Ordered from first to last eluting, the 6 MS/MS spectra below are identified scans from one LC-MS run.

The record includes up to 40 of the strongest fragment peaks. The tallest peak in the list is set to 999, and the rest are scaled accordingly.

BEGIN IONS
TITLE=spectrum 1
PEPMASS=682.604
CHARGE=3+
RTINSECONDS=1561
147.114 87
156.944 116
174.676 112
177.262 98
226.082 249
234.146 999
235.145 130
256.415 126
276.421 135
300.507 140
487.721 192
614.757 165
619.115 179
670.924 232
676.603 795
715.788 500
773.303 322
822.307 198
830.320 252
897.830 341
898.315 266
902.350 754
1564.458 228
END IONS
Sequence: QNGSNDSDRYSDNDEDSK
P(correct): 90%
Other possibilities: none in contention
Molecular formula: C77H116N26O40 | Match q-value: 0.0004 | Protein's organism: Mus musculus
Annotated peaks: y_1 147.114 | y_2 234.146 | y_7 822.307 | y_10²⁺ 614.757 | y_12²⁺ 715.788 | y_13²⁺ 773.303 | y_14²⁺ 830.320 | y_16²⁺ 902.350 | b_2-NH3 226.082 | b_16-H2O²⁺ 897.830 | b_16-NH3²⁺ 898.315 | precursor-H2O³⁺ 676.603

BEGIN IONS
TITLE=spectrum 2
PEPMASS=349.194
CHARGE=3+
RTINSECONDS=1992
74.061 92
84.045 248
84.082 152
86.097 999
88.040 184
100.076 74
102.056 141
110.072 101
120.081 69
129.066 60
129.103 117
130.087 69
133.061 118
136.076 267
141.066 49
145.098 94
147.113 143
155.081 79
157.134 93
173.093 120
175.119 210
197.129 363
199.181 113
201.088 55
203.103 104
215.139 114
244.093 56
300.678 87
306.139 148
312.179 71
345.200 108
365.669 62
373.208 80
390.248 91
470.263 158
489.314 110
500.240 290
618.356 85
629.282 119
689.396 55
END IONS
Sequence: DQLAEVSRK
P(correct): 99%
Other possibilities: none in contention
Molecular formula: C43H76N14O16 | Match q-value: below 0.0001
Annotated peaks: y_1 147.113 | y_1²⁺ 74.061 | y_3 390.248 | y_4 489.314 | y_5 618.356 | y_6 689.396 | y_6²⁺ 345.200 | b_2 244.093 | y_1-H2O 129.103 | y_1-NH3 130.087 | y_5-H2O²⁺ 300.678 | a_1 88.040 | E-H2O immonium 84.045 | K-NH3 immonium 84.082 | L/I immonium 86.097 | E immonium 102.056

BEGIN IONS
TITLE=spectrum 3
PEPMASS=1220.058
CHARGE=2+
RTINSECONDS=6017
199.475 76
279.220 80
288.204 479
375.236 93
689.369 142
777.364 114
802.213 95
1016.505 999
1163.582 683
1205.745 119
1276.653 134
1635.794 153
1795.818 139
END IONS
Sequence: VDSDNLC[Carbamidomethyl]TEEIFPTEGAGTDLR
P(correct): 90%
Other possibilities: none in contention
Molecular formula: C101H159N27O41S | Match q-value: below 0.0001 | Protein's organism: Mus musculus
Annotated peaks: y_2 288.204 | y_7 689.369 | y_10 1016.505 | y_11 1163.582 | y_12 1276.653 | y_15 1635.794 | y_16 1795.818

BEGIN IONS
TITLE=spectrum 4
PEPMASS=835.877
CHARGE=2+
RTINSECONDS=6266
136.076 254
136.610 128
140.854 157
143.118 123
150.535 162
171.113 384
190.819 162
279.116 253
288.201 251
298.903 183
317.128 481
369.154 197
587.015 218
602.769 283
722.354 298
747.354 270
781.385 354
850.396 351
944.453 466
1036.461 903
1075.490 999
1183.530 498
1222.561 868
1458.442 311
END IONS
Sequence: VAADMFADGNFNWGR
P(correct): 90%
Other possibilities: none in contention
Molecular formula: C74H103N21O22S | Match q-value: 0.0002 | Protein's organism: Mus musculus
Annotated peaks: y_7 850.396 | y_9 1036.461 | y_10 1183.530 | b_2 171.113 | a_2 143.118

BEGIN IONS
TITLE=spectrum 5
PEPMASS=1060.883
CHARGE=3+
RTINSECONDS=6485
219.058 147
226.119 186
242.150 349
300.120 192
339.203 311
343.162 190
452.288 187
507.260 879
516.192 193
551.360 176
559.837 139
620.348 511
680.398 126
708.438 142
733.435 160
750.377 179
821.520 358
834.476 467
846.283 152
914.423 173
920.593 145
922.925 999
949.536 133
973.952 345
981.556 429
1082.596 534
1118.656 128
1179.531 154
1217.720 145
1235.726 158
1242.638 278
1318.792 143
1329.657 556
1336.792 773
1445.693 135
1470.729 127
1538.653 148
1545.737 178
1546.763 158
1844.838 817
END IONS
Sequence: LQKPQIIVESVTPSDTDSC[Carbamidomethyl]TFTLIC[Carbamidomethyl]TVK
P(correct): 99%
Other possibilities: none in contention
Molecular formula: C138H230N34O47S2 | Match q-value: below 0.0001 | Protein's organism: Mus musculus
Annotated peaks: y_4 507.260 | y_5 620.348 | y_6 733.435 | y_7 834.476 | y_8 981.556 | y_9 1082.596 | y_10 1242.638 | y_11 1329.657 | y_13 1545.737 | y_16 1844.838 | y_16²⁺ 922.925 | b_2 242.150 | b_6 708.438 | b_7 821.520 | b_8 920.593 | b_11 1235.726 | b_12 1336.792 | y_16-NH3²⁺ 914.423 | b_8-NH3²⁺ 452.288 | b_10-H2O 1118.656 | b_10-H2O²⁺ 559.837 | b_11-H2O 1217.720 | b_12-H2O 1318.792 | internal PQ 226.119 | internal PSD 300.120 | internal PQI 339.203 | internal PSDTD 516.192 | internal PQIIV 551.360 | internal PQIIVE 680.398

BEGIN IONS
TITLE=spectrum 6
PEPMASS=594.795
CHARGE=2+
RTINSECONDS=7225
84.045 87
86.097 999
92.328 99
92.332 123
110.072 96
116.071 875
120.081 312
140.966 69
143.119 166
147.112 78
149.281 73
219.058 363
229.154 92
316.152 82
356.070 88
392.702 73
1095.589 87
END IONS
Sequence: VESDWTIELP
P(correct): 90%
Other possibilities: none in contention
Molecular formula: C54H81N11O19 | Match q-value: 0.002 | Protein's organism: Mus musculus
Annotated peaks: y_1 116.071 | y_2 229.154 | b_3 316.152 | E-H2O immonium 84.045 | L/I immonium 86.097

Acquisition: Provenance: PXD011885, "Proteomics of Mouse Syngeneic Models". The biological material was derived from Mus musculus. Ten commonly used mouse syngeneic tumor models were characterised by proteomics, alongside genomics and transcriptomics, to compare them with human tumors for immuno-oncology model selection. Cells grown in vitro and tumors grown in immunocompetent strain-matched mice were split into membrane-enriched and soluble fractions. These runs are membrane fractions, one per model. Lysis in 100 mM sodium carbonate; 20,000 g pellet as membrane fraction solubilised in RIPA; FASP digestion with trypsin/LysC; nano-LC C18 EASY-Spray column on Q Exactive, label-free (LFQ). Sample details: strain: A20; tumor type: B cell lymphoma; extract: membrane-enriched fraction. The peptides result from digestion with trypsin. Spectra were recorded on Q Exactive using HCD fragmentation.